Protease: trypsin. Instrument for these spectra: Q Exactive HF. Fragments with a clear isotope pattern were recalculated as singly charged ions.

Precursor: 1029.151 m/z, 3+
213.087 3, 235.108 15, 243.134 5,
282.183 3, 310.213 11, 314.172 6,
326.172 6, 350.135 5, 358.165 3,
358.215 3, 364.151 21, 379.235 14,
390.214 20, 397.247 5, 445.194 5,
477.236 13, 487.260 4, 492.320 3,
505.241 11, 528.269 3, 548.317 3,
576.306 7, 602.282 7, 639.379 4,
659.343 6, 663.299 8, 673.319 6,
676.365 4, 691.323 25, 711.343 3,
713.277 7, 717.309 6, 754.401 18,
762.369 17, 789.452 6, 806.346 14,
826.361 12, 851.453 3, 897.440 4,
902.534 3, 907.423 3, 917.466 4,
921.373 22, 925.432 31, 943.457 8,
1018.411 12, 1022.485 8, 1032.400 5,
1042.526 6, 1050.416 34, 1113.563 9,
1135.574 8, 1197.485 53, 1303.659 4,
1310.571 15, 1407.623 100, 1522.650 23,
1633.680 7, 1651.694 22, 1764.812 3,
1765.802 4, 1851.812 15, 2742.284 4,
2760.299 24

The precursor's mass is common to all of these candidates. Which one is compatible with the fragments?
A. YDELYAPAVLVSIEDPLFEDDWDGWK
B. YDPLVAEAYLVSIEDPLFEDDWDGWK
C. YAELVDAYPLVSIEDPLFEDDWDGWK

Option C: YAELVDAYPLVSIEDPLFEDDWDGWK.

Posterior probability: 99%
Peak annotations:
- y11, 1407.623
- y9, 1197.485
- y8, 1050.416
- b8, 925.432
- y12, 1522.650
- y13, 1651.694
- y7, 921.373
- b3, 364.151
- y3, 390.214
- b7, 762.369
- y10, 1310.571
- b2, 235.108
- y15, 1851.812
- y6, 806.346
- b4, 477.236
- internal PLV, 310.213
- y4, 505.241
- b10, 1135.574
- b9, 1022.485
- internal PLFED, 602.282
- b5, 576.306
- y13-H2O, 1633.680
- b6-H2O, 673.319
- internal PLFEDD, 717.309
- internal DPL, 326.172
- internal AEL, 314.172
- internal PLVS, 397.247
- y8-H2O, 1032.400
- internal EL, 243.134
- internal DAY, 350.135
- internal SIED, 445.194
- b12-H2O, 1303.659
- internal PLFE, 487.260
- a8, 897.440
- internal PLF, 358.215
- b8-H2O, 907.423
- internal DP, 213.087